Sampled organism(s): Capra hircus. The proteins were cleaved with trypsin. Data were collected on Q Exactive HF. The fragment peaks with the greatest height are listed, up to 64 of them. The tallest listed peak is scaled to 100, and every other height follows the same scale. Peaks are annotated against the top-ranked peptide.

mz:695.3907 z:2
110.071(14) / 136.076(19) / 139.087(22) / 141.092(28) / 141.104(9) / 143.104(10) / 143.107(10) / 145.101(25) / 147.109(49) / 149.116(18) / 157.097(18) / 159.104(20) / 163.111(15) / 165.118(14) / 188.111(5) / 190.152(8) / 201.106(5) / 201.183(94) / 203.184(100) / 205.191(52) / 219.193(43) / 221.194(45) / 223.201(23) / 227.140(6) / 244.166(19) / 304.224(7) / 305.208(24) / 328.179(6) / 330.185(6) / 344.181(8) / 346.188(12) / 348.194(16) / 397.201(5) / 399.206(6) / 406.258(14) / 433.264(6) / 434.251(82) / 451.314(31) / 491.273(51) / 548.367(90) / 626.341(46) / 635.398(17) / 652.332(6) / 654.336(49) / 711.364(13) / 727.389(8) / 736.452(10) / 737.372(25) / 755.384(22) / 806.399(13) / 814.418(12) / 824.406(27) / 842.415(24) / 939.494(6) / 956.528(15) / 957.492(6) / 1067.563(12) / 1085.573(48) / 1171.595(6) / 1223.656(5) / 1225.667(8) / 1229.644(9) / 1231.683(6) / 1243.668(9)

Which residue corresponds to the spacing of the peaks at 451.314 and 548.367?
Delta = 97.053; match: proline (P) (residue mass 97.053).

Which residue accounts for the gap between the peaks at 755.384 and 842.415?
The gap amounts to 87.031; the matching residue is serine (S) at residue mass 87.032.

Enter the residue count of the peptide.
7 residues.

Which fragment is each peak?
451.314 (y1), 548.367 (y2), 635.398 (y3), 736.452 (y4), 956.528 (y6), 434.251 (b1), 491.273 (b2), 654.336 (b3), 755.384 (b4), 842.415 (b5), 939.494 (y6-17), 737.372 (b4-18), 824.406 (b5-18), 406.258 (a1), 626.341 (a3), 727.389 (a4), 814.418 (a5), 136.076 (immonium Y), 305.208 (whole tag)

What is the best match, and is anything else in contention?
(+304.21)-EGYTSPK(+304.21) - 0.99

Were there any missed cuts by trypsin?
No.

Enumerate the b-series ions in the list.
b1, b2, b3, b4 and b5.

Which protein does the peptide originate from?
Prolyl endopeptidase (PREP, A0A452F9B9), residues 557 to 563 (not unique: other genes encoding it, 2).